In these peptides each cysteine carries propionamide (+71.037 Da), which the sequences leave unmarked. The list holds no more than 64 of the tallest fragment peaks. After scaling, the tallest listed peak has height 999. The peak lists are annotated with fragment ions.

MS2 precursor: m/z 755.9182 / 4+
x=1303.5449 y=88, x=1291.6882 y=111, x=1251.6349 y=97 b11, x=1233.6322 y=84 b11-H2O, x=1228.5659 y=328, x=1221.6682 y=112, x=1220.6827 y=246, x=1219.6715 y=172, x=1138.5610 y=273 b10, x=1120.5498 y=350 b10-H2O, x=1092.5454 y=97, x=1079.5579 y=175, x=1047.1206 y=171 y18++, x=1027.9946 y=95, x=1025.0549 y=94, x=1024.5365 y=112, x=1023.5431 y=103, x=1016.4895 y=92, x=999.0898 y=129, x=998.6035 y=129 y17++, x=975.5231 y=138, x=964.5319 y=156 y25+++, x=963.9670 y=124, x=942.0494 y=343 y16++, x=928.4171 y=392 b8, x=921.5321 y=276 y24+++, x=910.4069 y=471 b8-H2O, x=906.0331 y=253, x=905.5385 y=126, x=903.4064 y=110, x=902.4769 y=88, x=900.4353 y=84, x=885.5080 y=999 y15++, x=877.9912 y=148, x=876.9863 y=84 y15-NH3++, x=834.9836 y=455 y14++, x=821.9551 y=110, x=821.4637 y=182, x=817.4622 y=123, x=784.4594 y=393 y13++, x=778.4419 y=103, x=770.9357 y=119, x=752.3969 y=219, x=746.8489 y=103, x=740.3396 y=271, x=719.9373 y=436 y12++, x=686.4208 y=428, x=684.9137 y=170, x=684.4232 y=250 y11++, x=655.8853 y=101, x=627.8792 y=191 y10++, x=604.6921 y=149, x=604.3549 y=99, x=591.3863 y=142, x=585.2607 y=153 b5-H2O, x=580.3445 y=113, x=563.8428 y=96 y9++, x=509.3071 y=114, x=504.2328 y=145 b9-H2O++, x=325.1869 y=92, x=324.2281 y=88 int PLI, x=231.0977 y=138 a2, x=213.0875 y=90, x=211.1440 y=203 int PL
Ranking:
* EETSRPPMPLITTEALQMVQLRPVRK (90%)
Monoisotopic mass: 3019.6311 Da
Precursor mass error: +4.2 ppm
Matched intensity: 53%
Bonds covered: 12 of 25
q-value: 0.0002
Protein's organism: Homo sapiens
Measured neutral mass: 3019.644 Da
Order not fixed by the main ion series: T3-M8, M18-K26

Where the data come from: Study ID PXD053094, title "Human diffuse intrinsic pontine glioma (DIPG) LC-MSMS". Taxonomy: Homo sapiens. Digestion: trypsin. The measurements used Q Exactive HF as the mass spectrometer and HCD for fragmentation.